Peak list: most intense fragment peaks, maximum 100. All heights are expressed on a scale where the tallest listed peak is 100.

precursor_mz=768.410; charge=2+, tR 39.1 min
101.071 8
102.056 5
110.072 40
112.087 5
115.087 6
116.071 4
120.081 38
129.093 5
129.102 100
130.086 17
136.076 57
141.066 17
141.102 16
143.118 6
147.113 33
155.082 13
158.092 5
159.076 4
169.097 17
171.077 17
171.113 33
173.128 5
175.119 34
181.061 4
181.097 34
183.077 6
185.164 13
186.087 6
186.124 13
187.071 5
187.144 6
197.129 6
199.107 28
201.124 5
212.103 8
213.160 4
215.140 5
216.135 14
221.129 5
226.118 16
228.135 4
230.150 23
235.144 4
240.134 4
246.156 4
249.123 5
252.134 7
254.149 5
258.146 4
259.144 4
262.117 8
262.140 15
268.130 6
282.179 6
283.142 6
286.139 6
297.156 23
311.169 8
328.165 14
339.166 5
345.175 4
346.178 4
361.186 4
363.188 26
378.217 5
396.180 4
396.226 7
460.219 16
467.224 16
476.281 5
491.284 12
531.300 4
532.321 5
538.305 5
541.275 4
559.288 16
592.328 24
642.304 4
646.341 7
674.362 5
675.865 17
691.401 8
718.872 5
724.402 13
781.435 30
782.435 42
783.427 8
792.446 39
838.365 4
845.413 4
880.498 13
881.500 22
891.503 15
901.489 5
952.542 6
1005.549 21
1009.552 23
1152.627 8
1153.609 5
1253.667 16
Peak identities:
y1-H2O 129.102
y7 792.446
immonium F 120.081
y1 147.113
y3 363.188
y5 592.328
y9 1005.549
y1-NH3 130.086
y12++ 675.865
int(PTFN) 460.219
int(PTFNV) 559.288
y11 1253.667
int(GAP) 226.118
y8 891.503
y2 262.140
int(PTF-H2O) 328.165
y4 491.284
y6 691.401
y10 1152.627
b4 283.142
b3 186.087
a3 158.092
y6-NH3 674.362
b9 845.413
int(PTF) 346.178
int(FNV) 361.186
y3-H2O 345.175
Proposed peptide: GGAPTFNVTVTKTDK [99%]
PTMs: none; Cleavages seen: 12 of 14; Protein match: Profilin-1 (PFN1, P07737); Position in protein: 94-108; Species: Homo sapiens; Measured neutral mass: 1534.805 Da; Residues the ladder does not order: G1-A3

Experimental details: The biological material was derived from Homo sapiens. Sample details: strain: HUVEC (primary human umbilical vein endothelial cells); material: endothelial cells; treatment: interleukin 1-beta; extract: cytoplasmic fraction; method: Q Exactive, data-dependent acquisition, label-free. Fragmentation used: HCD.